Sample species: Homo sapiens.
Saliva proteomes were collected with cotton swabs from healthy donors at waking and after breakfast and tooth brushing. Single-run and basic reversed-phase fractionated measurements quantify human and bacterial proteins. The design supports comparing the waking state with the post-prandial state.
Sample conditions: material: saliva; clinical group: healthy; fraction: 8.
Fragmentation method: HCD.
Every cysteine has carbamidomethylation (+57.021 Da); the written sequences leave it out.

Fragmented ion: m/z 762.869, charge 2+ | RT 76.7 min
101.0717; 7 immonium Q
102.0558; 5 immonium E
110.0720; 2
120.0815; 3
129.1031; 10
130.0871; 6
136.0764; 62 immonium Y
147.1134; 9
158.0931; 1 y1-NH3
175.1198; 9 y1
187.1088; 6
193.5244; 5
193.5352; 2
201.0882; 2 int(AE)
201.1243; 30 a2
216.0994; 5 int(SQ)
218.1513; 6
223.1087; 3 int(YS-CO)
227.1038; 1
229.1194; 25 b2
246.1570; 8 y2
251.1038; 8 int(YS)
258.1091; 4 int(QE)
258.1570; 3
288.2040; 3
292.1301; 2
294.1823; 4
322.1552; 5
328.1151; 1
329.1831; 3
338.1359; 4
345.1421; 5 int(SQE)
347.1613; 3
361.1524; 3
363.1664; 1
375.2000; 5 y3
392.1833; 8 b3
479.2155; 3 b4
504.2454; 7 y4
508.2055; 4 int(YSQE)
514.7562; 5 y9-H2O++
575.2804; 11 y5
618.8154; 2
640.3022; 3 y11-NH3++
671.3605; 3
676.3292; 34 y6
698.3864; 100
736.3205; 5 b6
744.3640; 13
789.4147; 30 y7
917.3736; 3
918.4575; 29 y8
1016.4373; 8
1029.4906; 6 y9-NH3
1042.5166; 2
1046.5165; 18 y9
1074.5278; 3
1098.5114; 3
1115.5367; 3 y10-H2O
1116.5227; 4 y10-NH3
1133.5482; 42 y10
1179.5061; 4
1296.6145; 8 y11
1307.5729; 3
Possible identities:
#1 DLYSQEITAEEAR - almost certain, 99%
Mods: none; Formula: C64H101N17O26; Calculated mass: 1523.7104 Da; Intensity explained: 64%; Bond coverage: 11 of 12; Source protein: Vacuolar-sorting protein SNF8 (SNF8, Q96H20); Taxon: Homo sapiens; Neutral mass: 1523.723 Da